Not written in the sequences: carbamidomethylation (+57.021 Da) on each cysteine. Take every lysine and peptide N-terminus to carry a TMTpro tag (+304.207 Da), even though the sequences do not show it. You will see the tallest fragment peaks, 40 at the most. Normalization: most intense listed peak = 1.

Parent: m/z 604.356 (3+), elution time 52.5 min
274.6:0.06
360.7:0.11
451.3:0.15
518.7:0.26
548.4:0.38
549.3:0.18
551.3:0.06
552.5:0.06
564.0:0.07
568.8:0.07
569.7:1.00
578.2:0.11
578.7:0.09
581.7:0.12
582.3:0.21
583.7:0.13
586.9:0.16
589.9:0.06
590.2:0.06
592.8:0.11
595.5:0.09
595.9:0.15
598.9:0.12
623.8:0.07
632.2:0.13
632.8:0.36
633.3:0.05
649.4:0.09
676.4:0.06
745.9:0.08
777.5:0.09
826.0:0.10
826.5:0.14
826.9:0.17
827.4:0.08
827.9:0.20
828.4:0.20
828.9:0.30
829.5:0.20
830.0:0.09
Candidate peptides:
1. RSGDELTVTPK (0.95)
Calculated mass: 1810.0446 Da; Matched intensity: 21%; Cleavages seen: 3 of 10; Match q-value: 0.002; From protein: Aminopeptidase N (KY5_1178, A0A291Q3X4); Residues: 118-128; Species: Streptomyces formicae
Peak identities: b4(2+) = 360.7, y1 = 451.3, y2 or b2 = 548.4, b8(2+) = 582.3, y9(2+) or b9(2+) = 632.8, y3 = 649.4

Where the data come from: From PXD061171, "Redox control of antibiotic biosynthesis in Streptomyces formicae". Organism: Streptomyces formicae. Protease for the digest: trypsin. Instrument = Orbitrap Eclipse; fragmentation = CID. Low-resolution MS/MS; allow 0.5 m/z on fragment masses.